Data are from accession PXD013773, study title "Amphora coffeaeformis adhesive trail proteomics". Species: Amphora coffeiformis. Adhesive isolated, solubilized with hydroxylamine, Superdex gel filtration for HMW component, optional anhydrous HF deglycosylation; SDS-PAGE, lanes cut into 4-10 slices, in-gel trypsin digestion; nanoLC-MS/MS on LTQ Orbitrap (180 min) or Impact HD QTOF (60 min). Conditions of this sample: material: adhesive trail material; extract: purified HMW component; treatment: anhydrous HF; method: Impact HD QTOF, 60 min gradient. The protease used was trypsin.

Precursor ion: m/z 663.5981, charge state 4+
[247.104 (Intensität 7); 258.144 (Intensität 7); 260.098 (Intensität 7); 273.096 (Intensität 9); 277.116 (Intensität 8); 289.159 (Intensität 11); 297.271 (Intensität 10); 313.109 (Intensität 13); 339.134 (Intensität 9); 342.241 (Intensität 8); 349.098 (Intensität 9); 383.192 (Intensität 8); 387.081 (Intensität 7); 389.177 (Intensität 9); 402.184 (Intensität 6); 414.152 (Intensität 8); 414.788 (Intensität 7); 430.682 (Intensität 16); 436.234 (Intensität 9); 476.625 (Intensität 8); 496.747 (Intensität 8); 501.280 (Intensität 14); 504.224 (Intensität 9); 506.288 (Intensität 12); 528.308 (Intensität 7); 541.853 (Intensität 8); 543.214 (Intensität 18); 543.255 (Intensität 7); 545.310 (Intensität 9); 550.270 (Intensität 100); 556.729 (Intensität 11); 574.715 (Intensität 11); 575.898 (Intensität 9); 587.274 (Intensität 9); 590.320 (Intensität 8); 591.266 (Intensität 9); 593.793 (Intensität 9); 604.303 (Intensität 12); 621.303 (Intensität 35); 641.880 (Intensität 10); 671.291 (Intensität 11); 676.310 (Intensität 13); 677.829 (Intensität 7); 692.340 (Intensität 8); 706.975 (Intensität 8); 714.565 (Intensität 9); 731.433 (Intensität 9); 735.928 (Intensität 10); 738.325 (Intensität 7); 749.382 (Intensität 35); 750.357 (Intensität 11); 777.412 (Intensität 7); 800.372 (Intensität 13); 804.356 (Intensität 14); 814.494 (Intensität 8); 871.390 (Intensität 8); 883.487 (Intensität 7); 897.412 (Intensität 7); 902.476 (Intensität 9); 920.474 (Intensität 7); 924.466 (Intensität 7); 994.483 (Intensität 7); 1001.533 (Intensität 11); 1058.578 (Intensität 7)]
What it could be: {"SLVGLGGTKSISISVAGGGGGFGAAGGFGGR": 0.60, "other": 0.40}
Fragment ions: 289.16: y3; 436.23: y4; 550.27: y6; 621.30: y7; 692.34: y8; 749.38: y9; 591.27: y15^2; 735.93: b16^2; 883.49: b10-NH3; 641.88: b14-H2O^2; 258.14: internal-SVA